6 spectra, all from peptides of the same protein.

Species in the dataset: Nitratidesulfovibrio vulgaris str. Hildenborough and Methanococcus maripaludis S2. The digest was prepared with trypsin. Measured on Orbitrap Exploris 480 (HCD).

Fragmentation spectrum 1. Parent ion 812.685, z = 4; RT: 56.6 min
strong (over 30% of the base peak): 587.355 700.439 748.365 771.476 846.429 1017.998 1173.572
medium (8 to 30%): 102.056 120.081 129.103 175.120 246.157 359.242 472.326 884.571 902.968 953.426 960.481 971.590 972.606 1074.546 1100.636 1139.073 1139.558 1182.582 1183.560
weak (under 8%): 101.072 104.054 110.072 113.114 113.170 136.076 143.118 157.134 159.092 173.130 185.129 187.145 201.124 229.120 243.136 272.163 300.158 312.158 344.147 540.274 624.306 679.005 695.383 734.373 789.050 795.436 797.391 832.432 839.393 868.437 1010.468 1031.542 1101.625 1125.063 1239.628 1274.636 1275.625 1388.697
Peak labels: 175.120 -> y_1 +R; 246.157 -> y_2 +A; 359.242 -> y_3 +L; 472.326 -> y_4 +I; 587.355 -> y_5 +D; 700.439 -> y_6 +L; 771.476 -> y_7 +A; 884.571 -> y_8 +L; 971.590 -> y_9 +S; 1100.636 -> y_10 +E; 185.129 -> b_2 +LA; 300.158 -> b_3 +D; 1010.468 -> b_8; 748.365 -> b_12(2+); 846.429 -> b_14(2+) +PV; 902.968 -> b_15(2+) +L; 960.481 -> b_16(2+) +D; 1017.998 -> b_17(2+) +D; 679.005 -> b_17(3+); 1074.546 -> b_18(2+) +L; 1139.073 -> b_19(2+) +E; 1182.582 -> b_20(2+) +S; 1274.636 -> b_22(2+) +LA; 1388.697 -> b_24(2+) +LD; 1173.572 -> b_20-18(2+); 157.134 -> a_2; 272.163 -> a_3; 173.130 -> SI-28 internal; 201.124 -> SI internal; 229.120 -> LD internal; 243.136 -> LE internal; 344.147 -> LDD internal; 102.056 -> immonium E; 120.081 -> immonium F; 136.076 -> immonium Y
Putative peptide: LADFREYDRESIPVLDDLESLALDILAR (prob. 0.99)

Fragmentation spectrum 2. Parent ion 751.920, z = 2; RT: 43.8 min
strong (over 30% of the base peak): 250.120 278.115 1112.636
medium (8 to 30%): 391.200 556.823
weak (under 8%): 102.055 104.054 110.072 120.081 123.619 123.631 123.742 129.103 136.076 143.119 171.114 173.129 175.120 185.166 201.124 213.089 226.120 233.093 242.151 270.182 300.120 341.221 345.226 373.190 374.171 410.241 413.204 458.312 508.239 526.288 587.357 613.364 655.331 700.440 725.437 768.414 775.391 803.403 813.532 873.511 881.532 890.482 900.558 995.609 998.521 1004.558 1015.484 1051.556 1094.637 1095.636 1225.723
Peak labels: 175.120 -> y_1 +R; 345.226 -> y_3 +VA; 458.312 -> y_4 +I; 587.357 -> y_5 +E; 700.440 -> y_6 +L; 813.532 -> y_7 +L; 900.558 -> y_8 +S; 1112.636 -> y_10 +PD; 556.823 -> y_10(2+); 1225.723 -> y_11 +I; 613.364 -> y_11(2+); 278.115 -> b_2 +NY; 391.200 -> b_3 +I; 803.403 -> b_7; 1094.637 -> y_10-18; 373.190 -> b_3-18; 374.171 -> b_3-17; 250.120 -> a_2; 143.119 -> VA-28 internal; 171.114 -> VA internal; 173.129 -> SL-28 internal; 201.124 -> SL internal; 213.089 -> PD internal; 300.120 -> PDS internal; 413.204 -> IPDS internal; 526.288 -> PDSLL internal; 655.331 -> PDSLLE internal; 102.055 -> immonium E; 136.076 -> immonium Y; 1095.636 -> y_10-18 13C
Putative peptide: NYIPDSLLEIVAR (prob. 0.99)

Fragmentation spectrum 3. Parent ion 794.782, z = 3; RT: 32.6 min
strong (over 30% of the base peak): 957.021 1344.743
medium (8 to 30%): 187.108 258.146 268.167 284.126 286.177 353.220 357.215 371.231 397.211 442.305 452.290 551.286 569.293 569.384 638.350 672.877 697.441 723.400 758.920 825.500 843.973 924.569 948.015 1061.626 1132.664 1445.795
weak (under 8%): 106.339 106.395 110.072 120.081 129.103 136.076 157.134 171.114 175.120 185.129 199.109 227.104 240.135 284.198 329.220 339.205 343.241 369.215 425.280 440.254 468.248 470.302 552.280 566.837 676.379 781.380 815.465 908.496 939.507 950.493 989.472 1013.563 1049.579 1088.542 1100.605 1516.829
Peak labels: 175.120 -> y_1 +R; 569.384 -> y_5; 697.441 -> y_7 +GA; 825.500 -> y_8 +Q; 924.569 -> y_9 +V; 1061.626 -> y_10 +H; 1132.664 -> y_11 +A; 566.837 -> y_11(2+); 1344.743 -> y_13 +PD; 672.877 -> y_13(2+); 1445.795 -> y_14 +T; 723.400 -> y_14(2+); 1516.829 -> y_15 +A; 758.920 -> y_15(2+); 815.465 -> y_16(2+) +L; 843.973 -> y_17(2+) +G; 908.496 -> y_18(2+) +E; 957.021 -> y_19(2+) +P; 1013.563 -> y_20(2+) +L; 187.108 -> b_2 +VS; 286.177 -> b_3 +V; 357.215 -> b_4 +A; 470.302 -> b_5 +L; 948.015 -> y_19-18(2+); 268.167 -> b_3-18; 339.205 -> b_4-18; 452.290 -> b_5-18; 329.220 -> a_4; 442.305 -> a_5; 157.134 -> AL-28 internal; 171.114 -> VA internal; 185.129 -> AL internal; 199.109 -> TP internal; 227.104 -> PE internal; 240.135 -> SVA-18 internal; 258.146 -> SVA internal; 284.126 -> PEG internal; 284.198 -> VAL internal; 371.231 -> SVAL internal; 397.211 -> LPEG internal; 468.248 -> PEGLA internal; 569.293 -> PEGLAT internal; 110.072 -> immonium H
Putative peptide: VSVALPEGLATPDAHVQGAPLLAR (prob. 0.99)

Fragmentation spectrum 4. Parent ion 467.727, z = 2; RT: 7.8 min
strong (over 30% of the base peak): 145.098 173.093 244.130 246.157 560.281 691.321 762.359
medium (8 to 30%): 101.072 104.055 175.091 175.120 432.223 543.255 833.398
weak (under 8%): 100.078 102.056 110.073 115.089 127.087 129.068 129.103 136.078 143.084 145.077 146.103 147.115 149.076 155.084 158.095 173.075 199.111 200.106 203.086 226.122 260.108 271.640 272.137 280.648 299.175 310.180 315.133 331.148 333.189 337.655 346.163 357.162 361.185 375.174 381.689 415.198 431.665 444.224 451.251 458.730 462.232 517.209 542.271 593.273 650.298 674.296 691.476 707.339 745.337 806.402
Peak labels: 175.120 -> y_1 +R; 246.157 -> y_2 +A; 361.185 -> y_3 +D; 432.223 -> y_4 +A; 560.281 -> y_5 +Q; 280.648 -> y_5(2+); 691.321 -> y_6 +M; 346.163 -> y_6(2+); 762.359 -> y_7 +A; 833.398 -> y_8 +A; 173.093 -> b_2 +TA; 244.130 -> b_3 +A; 375.174 -> b_4 +M; 158.095 -> y_1-17; 415.198 -> y_4-17; 542.271 -> y_5-18; 543.255 -> y_5-17; 271.640 -> y_5-18(2+); 674.296 -> y_6-17; 337.655 -> y_6-17(2+); 745.337 -> y_7-17; 155.084 -> b_2-18; 226.122 -> b_3-18; 357.162 -> b_4-18; 145.098 -> a_2; 115.089 -> AA-28 internal; 143.084 -> AA internal; 175.091 -> AM-28 internal; 203.086 -> AM internal; 260.108 -> MQ internal; 315.133 -> QAD internal; 101.072 -> immonium Q; 104.055 -> immonium M; 146.103 -> a_2 13C
Putative peptide: TAAMQADAR (prob. 0.99)

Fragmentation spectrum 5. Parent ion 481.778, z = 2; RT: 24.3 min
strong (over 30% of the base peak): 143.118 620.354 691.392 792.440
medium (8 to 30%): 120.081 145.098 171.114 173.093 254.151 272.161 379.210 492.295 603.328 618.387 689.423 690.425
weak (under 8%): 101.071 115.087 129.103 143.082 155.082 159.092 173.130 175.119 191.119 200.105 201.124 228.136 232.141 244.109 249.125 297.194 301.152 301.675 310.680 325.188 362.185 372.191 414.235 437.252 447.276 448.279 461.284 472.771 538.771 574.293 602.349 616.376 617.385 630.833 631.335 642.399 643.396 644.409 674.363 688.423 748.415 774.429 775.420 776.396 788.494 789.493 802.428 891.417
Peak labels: 175.119 -> y_1 +R; 232.141 -> y_2 +G; 379.210 -> y_3 +F; 492.295 -> y_4 +L; 620.354 -> y_5 +Q; 310.680 -> y_5(2+); 691.392 -> y_6 +A; 792.440 -> y_7 +T; 171.114 -> b_2 +AV; 272.161 -> b_3 +T; 362.185 -> y_3-17; 603.328 -> y_5-17; 674.363 -> y_6-17; 774.429 -> y_7-18; 775.420 -> y_7-17; 437.252 -> y_8-18(2+); 254.151 -> b_3-18; 325.188 -> b_4-18; 143.118 -> a_2; 472.771 -> precursor-18(2+); 145.098 -> TA-28 internal; 155.082 -> TA-18 internal; 173.093 -> TA internal; 173.130 -> VT-28 internal; 200.105 -> AQ internal; 201.124 -> VT internal; 301.152 -> TAQ internal; 414.235 -> TAQL internal; 101.071 -> immonium Q; 120.081 -> immonium F
Putative peptide: AVTAQLFGR (prob. 0.99)

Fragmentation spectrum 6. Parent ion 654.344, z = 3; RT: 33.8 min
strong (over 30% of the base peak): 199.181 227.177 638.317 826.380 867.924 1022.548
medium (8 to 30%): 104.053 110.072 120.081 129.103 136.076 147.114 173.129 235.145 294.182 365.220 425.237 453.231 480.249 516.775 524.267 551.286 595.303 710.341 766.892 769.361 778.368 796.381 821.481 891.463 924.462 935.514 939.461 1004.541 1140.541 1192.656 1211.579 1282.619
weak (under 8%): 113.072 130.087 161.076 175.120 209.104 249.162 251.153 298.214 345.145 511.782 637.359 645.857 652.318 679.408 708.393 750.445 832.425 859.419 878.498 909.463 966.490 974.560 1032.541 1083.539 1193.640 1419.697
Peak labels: 147.114 -> y_1 +K; 294.182 -> y_2 +F; 365.220 -> y_3 +A; 480.249 -> y_4 +D; 551.286 -> y_5 +A; 638.317 -> y_6 +S; 769.361 -> y_7 +M; 826.380 -> y_8 +G; 939.461 -> y_9 +L; 1140.541 -> y_12 +GGS; 1211.579 -> y_13 +A; 1282.619 -> y_14 +A; 710.341 -> y_15(2+) +H; 766.892 -> y_16(2+) +L; 867.924 -> y_18(2+) +AM; 924.462 -> y_19(2+) +L; 227.177 -> b_2 +LL; 298.214 -> b_3 +A; 679.408 -> b_6 +MLH; 750.445 -> b_7 +A; 821.481 -> b_8 +A; 878.498 -> b_9 +G; 935.514 -> b_10 +G; 1022.548 -> b_11 +S; 511.782 -> b_11(2+); 1192.656 -> b_13 +LG; 129.103 -> y_1-18; 130.087 -> y_1-17; 859.419 -> y_18-17(2+); 1004.541 -> b_11-18; 199.181 -> a_2; 209.104 -> HA internal; 251.153 -> LH internal; 345.145 -> SADA internal; 453.231 -> AMLH internal; 104.053 -> immonium M; 110.072 -> immonium H; 120.081 -> immonium F
Putative peptide: LLAMLHAAGGSLGMSADAFK (prob. 0.99)

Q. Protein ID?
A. Formate dehydrogenase formation protein FdhE, putative (DVU_0577, Q72EK1, Nitratidesulfovibrio vulgaris).

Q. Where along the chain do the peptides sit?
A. NYIPDSLLEIVAR (23-35), TAAMQADAR (36-44), VSVALPEGLATPDAHVQGAPLLAR (47-70), AVTAQLFGR (78-86), LLAMLHAAGGSLGMSADAFK (87-106), LADFREYDRESIPVLDDLESLALDILAR (252-279).

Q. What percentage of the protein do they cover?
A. 35%, that is 103 of 293 residues.